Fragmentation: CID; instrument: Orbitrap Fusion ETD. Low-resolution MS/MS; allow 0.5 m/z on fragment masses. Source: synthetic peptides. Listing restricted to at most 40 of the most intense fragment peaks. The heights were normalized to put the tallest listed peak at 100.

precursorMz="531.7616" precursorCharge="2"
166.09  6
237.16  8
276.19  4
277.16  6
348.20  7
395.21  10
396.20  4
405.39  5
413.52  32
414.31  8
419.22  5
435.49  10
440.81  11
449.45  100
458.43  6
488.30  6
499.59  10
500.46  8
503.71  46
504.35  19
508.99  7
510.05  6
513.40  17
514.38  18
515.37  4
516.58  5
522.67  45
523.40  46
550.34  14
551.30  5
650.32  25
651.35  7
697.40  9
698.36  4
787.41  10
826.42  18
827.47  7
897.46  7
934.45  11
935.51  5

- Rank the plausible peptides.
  {"KFHHFEAF": 0.99}

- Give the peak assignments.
  166.09 = y1, 237.16 = y2, 276.19 = b2, 348.20 = y3-H2O, 395.21 = b3-H2O, 449.45 = b7 2+, 513.40 = y4, 522.67 = p-H2O 2+, 550.34 = b4, 551.30 = b4 M+1, 650.32 = y5, 651.35 = y5 M+1, 697.40 = b5, 698.36 = b5 M+1, 787.41 = y6, 826.42 = b6, 827.47 = b6 M+1, 897.46 = b7, 934.45 = y7, 935.51 = y7 M+1

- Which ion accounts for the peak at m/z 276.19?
  The signal at m/z 276.19 corresponds to b2, namely the first 2 residues (KF), charge 1+.